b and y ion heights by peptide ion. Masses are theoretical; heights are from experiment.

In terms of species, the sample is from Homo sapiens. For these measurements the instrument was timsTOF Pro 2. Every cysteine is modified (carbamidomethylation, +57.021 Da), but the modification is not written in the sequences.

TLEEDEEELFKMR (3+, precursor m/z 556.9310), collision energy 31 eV
215.139 95 b2
306.159 18 y2
412.228 82 y6++
434.254 25 y3
476.750 38 y7++
541.271 10 y8++
581.323 31 y4
588.251 41 b5
598.784 51 y9++
663.306 34 y10++
694.407 78 y5
727.827 57 y11++
784.369 47 y12++
823.449 100 y6
952.492 38 y7
975.379 14 b8
1081.535 22 y8
1196.562 24 y9
1325.604 38 y10

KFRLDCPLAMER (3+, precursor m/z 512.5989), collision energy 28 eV
330.695 83 b5++
358.692 60 y6++
410.710 87 b6++
432.272 55 b3
435.202 65 y3
438.707 69 y7++
459.237 51 b7++
506.239 94 y4
515.779 36 b8++
545.356 55 b4
619.323 46 y5
630.813 45 y10++
660.383 38 b5
704.347 85 y11++
716.376 100 y6
820.413 53 b6
876.407 35 y7
917.466 36 b7
991.434 29 y8
1030.550 35 b8
1101.587 33 b9

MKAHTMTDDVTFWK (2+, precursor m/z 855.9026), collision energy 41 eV
480.261 100 y3
569.286 92 b5
680.377 99 y5
1243.566 31 y10
1378.613 65 b12

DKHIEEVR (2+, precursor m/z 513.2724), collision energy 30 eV
244.129 19 b2
274.187 34 y2
381.188 20 b3
403.230 19 y3
494.272 11 b4
532.273 61 y4
623.315 13 b5
645.357 100 y5
752.357 14 b6
782.416 76 y6
851.426 26 b7

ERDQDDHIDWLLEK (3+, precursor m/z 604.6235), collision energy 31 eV
562.734 62 b9++
644.263 55 b5
655.773 74 b10++
706.346 73 y11++
712.315 77 b11++
759.290 62 b6
763.860 52 y12++
803.430 75 y6
833.379 100 b13++
896.349 53 b7
916.514 21 y7